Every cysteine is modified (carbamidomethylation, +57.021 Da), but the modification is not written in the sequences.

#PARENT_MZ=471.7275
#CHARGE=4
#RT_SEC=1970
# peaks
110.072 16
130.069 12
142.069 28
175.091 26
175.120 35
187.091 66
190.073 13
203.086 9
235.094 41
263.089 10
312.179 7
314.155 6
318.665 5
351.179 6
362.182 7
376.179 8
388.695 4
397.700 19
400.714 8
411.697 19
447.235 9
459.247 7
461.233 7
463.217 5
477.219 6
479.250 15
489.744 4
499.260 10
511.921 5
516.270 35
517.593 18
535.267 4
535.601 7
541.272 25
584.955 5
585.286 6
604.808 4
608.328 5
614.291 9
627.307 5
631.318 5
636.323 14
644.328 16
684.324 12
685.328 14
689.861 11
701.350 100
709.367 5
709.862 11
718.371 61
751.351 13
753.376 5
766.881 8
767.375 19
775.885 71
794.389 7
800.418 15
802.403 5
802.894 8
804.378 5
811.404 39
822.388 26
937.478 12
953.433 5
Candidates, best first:
- MMAN(deam)GGIRDHVGQGFHR (99%)
Modified residues: deamidation on N4; Formula: C78H122N28O23S2; Calculated mass: 1882.8679 Da; From protein: Spermatogenesis-associated protein 20 (SPATA20, Q8TB22); Residues: 303-319; Protein's organism: Homo sapiens; Precursor neutral mass: 1882.881 Da; Residues whose order the peaks leave open: G6-I7, R8-D9
Peak assignments: 110.072 Imm-H; 175.091 int MA-CO; 175.120 y1; 203.086 int MA; 235.094 a2; 263.089 b2; 312.179 y2; 314.155 y5-NH3++; 351.179 y6++; 400.714 y7++; 459.247 y3; 479.250 y13+++; 516.270 y4; 517.593 y14+++; 541.272 y15+++; 584.955 y16+++; 585.286 y16+++ 13C; 604.808 y10++; 627.307 y5-NH3; 644.328 y5; 684.324 y6-NH3; 689.861 y12++; 701.350 y6; 709.367 y13-H2O++; 709.862 y13-NH3++; 718.371 y13++; 766.881 y14-H2O++; 767.375 y14-NH3++; 775.885 y14++; 800.418 y7; 802.403 y15-H2O++; 802.894 y15-NH3++; 811.404 y15++; 937.478 y8

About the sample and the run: The material is from Homo sapiens. enzyme=trypsin. For these spectra the fragmentation method was HCD.